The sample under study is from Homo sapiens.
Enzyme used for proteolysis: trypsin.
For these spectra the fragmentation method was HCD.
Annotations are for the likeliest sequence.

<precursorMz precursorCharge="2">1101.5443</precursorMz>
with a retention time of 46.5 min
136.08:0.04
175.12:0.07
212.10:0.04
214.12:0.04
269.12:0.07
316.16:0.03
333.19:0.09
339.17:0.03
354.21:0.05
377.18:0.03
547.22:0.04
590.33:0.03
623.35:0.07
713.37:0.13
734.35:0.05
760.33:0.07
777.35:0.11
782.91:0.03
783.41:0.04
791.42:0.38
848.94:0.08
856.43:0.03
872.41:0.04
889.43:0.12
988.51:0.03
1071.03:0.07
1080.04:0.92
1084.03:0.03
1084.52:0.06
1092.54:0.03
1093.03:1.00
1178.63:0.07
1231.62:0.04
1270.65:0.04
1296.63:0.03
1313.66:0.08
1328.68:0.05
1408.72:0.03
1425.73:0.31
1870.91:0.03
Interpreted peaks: 175.12: y1 +R; 333.19: y3 +AS; 889.43: y9; 988.51: y10 +V; 1231.62: y13 +GSV; 1328.68: y14 +P; 1425.73: y15 +P; 713.37: y15++; 791.42: y16++ +R; 848.94: y17++ +D; 214.12: b2 +(carb)-AV; 377.18: b3 +Y; 777.35: b6 +EDR; 1313.66: b12; 316.16: y3-NH3; 872.41: y9-NH3; 1408.72: y15-NH3; 782.91: y16-NH3++; 760.33: b6-NH3; 1296.63: b12-NH3; 1092.54: prec-H2O++; 1093.03: prec-NH3++; 339.17: PPGS internal; 136.08: Imm-Y; 783.41: y16-NH3++ isotope
Ranking:
- (carb)-AVYEDRPPGSVVPTSAAEASR (0.99)
Elemental formula: C93H148N28O34
Precursor error: +1.3 ppm
Matched intensity: 65%
Backbone bonds with an ion: 11 of 20
Protein: WD repeat-containing protein 13 (WDR13, Q9H1Z4)
Protein positions: 126-146
Neutral mass: 2201.074 Da